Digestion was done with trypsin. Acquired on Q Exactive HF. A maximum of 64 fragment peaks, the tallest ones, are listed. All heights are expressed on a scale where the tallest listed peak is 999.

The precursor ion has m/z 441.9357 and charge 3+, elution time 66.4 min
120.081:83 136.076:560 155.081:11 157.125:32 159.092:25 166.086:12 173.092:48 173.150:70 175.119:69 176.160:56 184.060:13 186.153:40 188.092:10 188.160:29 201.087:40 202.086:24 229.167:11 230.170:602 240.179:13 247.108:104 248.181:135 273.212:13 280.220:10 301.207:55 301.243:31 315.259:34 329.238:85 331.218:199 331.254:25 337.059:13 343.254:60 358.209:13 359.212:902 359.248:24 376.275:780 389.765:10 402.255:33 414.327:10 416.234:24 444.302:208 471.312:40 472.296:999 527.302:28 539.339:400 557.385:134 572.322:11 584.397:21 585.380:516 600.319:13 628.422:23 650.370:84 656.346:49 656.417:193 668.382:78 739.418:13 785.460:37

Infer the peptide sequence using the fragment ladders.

The precursor ion (m/z 441.9357, charge 3+) has a neutral mass of 1322.785 Da.

Reading the y ions from the C-terminus, with water plus a proton (19.018) as the start:
y1 376.275: +357.257 = K(+229.16)
y2 539.339: +163.064 = Y
y3 668.382: +129.043 = E
y4 739.418: +71.036 = A
What remains between the final y ion and the whole peptide (MH+)? 584.37 = a gap that this step does not resolve

b ladder from the N-terminus, baseline proton = 1.007:
b1 359.212: +358.205 = E with the terminal +229.16
b2 472.296: +113.084 = L/I
b3 585.380: +113.084 = L/I
b4 656.417: +71.037 = A
b5 785.460: +129.043 = E
What remains between the final b ion and the whole peptide (MH+, less water)? 520.32 = a gap (could be K(+229.16) + Y, in either order)

matched_peptide = [+229.1629]-ELLAEYK[+229.1629]; calculated_mass = 1322.785 Da. The ladders do not distinguish L from I.

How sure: 99%
Peak labels:
immonium Y 136.076
int. AE-CO 173.092
int. AE 201.087
whole tag 230.170
a1 331.218
b1 359.212
y1-NH3 359.248
y1 376.275
a2 444.302
b2 472.296
y2 539.339
a3 557.385
b3 585.380
a4 628.422
y3-H2O 650.370
b4 656.417
y3 668.382
y4 739.418
b5 785.460